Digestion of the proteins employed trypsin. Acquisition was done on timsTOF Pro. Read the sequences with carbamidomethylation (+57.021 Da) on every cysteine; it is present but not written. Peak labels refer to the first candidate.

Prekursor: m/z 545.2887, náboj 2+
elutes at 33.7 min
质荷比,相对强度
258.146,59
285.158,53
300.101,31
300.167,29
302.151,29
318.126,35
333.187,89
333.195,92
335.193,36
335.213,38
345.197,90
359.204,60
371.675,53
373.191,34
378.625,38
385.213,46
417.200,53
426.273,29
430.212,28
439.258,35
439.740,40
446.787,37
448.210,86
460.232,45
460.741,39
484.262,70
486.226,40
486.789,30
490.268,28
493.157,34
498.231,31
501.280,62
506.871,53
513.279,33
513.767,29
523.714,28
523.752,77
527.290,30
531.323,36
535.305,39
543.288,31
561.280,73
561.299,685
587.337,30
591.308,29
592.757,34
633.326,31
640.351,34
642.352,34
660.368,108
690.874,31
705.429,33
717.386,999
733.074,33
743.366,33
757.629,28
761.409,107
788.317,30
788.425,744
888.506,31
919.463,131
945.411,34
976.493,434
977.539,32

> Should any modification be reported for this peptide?
None.

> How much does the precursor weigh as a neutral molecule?
Result 1088.563 Da; calc: (m/z − 1.00728) × 2.

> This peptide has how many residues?
Residues: 11.

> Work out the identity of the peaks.
333.187 y3 | 448.210 y4 | 561.299 y5 | 660.368 y6 | 717.386 y7 | 359.204 y7 2+ | 788.425 y8 | 919.463 y9 | 460.232 y9 2+ | 976.493 y10 | 302.151 b3 | 373.191 b4 | 430.212 b5 | 642.352 b7 | 543.288 y5-H2O | 345.197 a4

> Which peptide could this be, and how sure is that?
IGMAGVLDSAR
Estimated confidence: very strong

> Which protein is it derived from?
Malate dehydrogenase (mdh, B8GVT2), residues 142 to 152.

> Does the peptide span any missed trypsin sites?
No missed sites.

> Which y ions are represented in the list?
y3, y4, y5, y6, y7, y8, y9 and y10.